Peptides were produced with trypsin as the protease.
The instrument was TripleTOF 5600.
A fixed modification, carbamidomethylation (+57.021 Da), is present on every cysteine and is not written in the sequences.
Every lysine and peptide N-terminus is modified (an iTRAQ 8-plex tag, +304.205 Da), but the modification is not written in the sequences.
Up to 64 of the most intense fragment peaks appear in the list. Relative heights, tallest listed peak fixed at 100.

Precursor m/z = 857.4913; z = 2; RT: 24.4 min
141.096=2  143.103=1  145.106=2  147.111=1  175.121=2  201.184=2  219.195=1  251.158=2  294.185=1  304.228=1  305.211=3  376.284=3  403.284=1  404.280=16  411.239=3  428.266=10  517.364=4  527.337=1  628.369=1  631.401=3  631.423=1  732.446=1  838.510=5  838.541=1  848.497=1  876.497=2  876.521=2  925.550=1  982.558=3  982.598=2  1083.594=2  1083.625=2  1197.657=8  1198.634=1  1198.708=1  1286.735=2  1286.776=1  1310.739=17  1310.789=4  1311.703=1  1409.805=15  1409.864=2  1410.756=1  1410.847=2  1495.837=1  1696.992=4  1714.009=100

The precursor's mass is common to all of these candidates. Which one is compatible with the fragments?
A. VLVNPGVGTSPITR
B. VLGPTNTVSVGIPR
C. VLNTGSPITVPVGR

VLNTGSPITVPVGR (C).

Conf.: firm
Peak labels: [(175.121, "y1"), (305.211, "tag ion"), (376.284, "a1"), (404.280, "b1"), (411.239, "y4-17"), (428.266, "y4"), (517.364, "b2"), (527.337, "y5"), (628.369, "y6"), (631.401, "b3"), (732.446, "b4"), (838.510, "y8"), (848.497, "precursor-18(2+)"), (876.521, "b6"), (925.550, "y9"), (982.558, "y10"), (1083.625, "y11"), (1197.657, "y12"), (1286.776, "b10"), (1310.739, "y13"), (1714.009, "precursor")]